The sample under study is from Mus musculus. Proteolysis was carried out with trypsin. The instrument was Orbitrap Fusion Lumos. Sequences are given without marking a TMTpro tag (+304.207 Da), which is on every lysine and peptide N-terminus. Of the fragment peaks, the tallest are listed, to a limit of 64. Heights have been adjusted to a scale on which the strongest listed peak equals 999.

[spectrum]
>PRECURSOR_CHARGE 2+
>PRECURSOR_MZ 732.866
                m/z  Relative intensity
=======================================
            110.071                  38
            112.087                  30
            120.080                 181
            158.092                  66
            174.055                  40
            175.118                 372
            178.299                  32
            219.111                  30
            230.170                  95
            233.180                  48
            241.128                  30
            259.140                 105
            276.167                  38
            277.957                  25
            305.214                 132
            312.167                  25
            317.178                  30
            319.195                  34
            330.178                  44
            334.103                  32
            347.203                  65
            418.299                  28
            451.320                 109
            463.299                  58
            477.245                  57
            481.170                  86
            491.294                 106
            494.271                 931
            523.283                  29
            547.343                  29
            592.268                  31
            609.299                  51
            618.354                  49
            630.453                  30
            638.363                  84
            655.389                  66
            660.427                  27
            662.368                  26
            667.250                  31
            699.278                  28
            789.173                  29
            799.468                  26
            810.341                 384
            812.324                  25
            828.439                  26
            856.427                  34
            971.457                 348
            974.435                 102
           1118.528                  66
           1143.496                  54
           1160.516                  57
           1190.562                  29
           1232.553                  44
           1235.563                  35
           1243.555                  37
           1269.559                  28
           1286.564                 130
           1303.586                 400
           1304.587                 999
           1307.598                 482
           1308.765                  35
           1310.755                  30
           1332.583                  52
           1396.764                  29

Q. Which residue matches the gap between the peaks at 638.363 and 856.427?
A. Subtraction gives 218.064, which matches the residue mass of tryptophan (W) with dioxidation (218.069).

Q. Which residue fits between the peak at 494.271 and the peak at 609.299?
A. Delta = 115.028; match: aspartate (D) (residue mass 115.027).

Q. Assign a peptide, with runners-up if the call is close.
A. WFW[Dioxidation]DFATR - strong, 90%

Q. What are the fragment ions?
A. [(494.271, "y4"), (810.341, "y6-NH3"), (175.118, "y1"), (971.457, "b4"), (120.080, "immonium F"), (305.214, "intact tag"), (491.294, "b1"), (259.140, "y2-NH3"), (974.435, "y7"), (481.170, "int FW[Dioxidation]D"), (638.363, "b2"), (158.092, "y1-NH3"), (1118.528, "b5"), (347.203, "y3"), (463.299, "a1"), (477.245, "y4-NH3"), (609.299, "y5"), (330.178, "y3-NH3"), (276.167, "y2"), (856.427, "b3"), (334.103, "int W[Dioxidation]D"), (592.268, "y5-NH3"), (219.111, "int FA"), (112.087, "immonium R-NH3"), (828.439, "a3")]

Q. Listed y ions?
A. y1, y2, y3, y4, y5 and y7.